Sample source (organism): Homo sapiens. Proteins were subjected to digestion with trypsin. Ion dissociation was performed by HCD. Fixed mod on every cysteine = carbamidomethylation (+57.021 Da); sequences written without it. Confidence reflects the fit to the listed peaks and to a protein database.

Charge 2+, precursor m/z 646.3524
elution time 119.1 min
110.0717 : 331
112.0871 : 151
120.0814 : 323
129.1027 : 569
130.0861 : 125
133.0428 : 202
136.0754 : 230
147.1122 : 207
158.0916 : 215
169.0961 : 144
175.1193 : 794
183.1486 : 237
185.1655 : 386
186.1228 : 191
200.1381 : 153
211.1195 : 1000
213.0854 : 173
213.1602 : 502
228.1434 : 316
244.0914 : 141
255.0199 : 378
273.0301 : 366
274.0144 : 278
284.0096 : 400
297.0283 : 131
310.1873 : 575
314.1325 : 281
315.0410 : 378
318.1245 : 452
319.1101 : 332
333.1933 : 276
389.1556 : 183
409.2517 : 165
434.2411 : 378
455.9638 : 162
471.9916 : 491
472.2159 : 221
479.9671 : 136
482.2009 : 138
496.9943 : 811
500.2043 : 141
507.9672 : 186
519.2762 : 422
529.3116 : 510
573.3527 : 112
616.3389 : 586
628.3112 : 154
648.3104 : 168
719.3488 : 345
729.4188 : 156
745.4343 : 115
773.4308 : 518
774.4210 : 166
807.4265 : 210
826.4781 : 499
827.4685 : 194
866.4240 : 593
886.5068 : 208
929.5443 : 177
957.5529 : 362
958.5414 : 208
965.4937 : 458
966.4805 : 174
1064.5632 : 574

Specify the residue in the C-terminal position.
Arginine (R)

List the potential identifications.
ARVVFAELACR
Match probability: 99%

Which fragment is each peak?
y1 = 175.1193; y4 = 519.2762; y5 = 648.3104; y6 = 719.3488; y7 = 866.4240; y8 = 965.4937; y9 = 1064.5632; b2 = 228.1434; b5 = 573.3527; b7 = 773.4308; b8 = 886.5068; b9 = 957.5529; y1-NH3 = 158.0916; y2-NH3 = 318.1245; y3-NH3 = 389.1556; b2-NH3 = 211.1195; b3-NH3 = 310.1873; b4-NH3 = 409.2517; a7 = 745.4343; R-NH3 immonium = 112.0871; F immonium = 120.0814; C(cam) immonium = 133.0428

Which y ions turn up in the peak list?
y1, y4, y5, y6, y7, y8 and y9.

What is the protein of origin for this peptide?
ATP-binding cassette sub-family F member 1 (ABCF1, Q8NE71), residues 749 to 759.

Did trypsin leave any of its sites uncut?
The missed-cleavage count is 1, with no cut after R2.